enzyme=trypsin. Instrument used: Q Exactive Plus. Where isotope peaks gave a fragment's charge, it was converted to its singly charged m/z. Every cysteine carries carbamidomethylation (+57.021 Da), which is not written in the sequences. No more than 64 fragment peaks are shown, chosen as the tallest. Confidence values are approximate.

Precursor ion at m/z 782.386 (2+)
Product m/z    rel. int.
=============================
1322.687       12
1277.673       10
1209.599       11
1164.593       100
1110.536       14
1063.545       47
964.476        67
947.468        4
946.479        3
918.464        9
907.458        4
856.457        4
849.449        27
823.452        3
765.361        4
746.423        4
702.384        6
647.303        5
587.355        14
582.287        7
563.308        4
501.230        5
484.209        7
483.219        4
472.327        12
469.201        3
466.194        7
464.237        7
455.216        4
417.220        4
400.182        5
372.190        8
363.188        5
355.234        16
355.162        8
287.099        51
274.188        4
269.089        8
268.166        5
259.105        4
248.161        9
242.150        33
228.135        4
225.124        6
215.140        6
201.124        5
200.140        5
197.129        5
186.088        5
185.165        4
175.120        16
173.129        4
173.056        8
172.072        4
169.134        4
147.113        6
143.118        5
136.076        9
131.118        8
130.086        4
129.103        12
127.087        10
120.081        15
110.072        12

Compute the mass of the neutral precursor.
With 1.00728 as the proton mass, (m/z − 1.00728) × 2 = 1562.757 Da.

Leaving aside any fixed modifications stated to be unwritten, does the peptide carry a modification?
No, none.

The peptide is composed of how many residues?
14 residues long.

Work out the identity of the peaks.
175.12 = y1 +R | 274.19 = y2 +V | 472.33 = y4 +VV | 587.36 = y5 +D | 702.38 = y6 +D | 849.45 = y7 +F | 964.48 = y8 +D | 1063.55 = y9 +V | 1164.59 = y10 +T | 1277.67 = y11 +I | 173.06 = b2 +DG | 287.10 = b3 +N | 400.18 = b4 +I | 501.23 = b5 +T | 269.09 = b3-18 | 483.22 = b5-18 | 484.21 = b5-17 | 582.29 = b6-18 | 259.11 = a3 | 372.19 = a4 | 172.07 = internal GN | 173.13 = internal TV-28 | 197.13 = internal IT-18 | 200.14 = internal NI-28 | 201.12 = internal TV | 215.14 = internal IT | 228.14 = internal NI | 120.08 = imm. F

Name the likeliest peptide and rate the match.
DGNITVDFDDVVVR (99%)